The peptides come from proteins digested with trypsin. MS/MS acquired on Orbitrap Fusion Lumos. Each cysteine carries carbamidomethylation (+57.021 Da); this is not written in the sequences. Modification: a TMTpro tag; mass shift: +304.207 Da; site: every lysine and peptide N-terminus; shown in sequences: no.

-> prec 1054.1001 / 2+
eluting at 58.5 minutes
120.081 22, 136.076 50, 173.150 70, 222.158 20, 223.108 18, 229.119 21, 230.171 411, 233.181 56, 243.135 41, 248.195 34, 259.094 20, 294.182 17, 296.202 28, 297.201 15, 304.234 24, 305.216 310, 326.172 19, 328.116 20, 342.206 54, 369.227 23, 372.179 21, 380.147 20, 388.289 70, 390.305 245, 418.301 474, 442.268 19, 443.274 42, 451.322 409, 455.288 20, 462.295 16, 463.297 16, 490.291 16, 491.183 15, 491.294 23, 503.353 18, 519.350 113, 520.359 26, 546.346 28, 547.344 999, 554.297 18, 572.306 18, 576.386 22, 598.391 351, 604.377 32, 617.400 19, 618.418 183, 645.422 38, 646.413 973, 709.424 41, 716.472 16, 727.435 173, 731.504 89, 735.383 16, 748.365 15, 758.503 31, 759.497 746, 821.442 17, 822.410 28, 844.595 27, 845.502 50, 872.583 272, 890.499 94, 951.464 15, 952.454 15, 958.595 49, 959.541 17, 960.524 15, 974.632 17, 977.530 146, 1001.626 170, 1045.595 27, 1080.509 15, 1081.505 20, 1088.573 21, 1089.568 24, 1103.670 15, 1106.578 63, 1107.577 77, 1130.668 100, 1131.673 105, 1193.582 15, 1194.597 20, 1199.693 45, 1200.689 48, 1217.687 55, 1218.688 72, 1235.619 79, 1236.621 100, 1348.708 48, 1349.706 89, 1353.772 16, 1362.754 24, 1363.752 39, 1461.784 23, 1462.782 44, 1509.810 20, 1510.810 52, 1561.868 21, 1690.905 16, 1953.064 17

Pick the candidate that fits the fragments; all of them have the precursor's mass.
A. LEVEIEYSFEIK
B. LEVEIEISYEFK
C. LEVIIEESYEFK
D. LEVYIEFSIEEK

The answer is LEVIIEESYEFK, option C. In terms of matched b and y ions, the counts are 5 for A, 12 for B, 17 for C and 5 for D.

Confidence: very high, 99%
Ions assigned:
mz,ion
120.081,imm(F)
136.076,imm(Y)
229.119,EV internal
243.135,IE internal
259.094,EE internal
305.216,cleaved tag
342.206,EVI internal
372.179,IEE internal
380.147,ESY internal
390.305,a1
418.301,b1
451.322,y1
455.288,EVII internal
519.350,a2
547.344,b2
598.391,y2
618.418,a3
646.413,b3
709.424,y3-H2O
727.435,y3
731.504,a4
759.497,b4
872.583,b5
890.499,y4
977.530,y5
1001.626,b6
1045.595,prec-NH3^2+
1088.573,y6-H2O
1089.568,y6-H2O isotope
1106.578,y6
1107.577,y6 isotope
1130.668,b7
1131.673,b7 isotope
1199.693,b8-H2O
1200.689,b8-H2O isotope
1235.619,y7
1236.621,y7 isotope
1348.708,y8
1362.754,b9-H2O
1363.752,b9-H2O isotope
1461.784,y9
1509.810,b10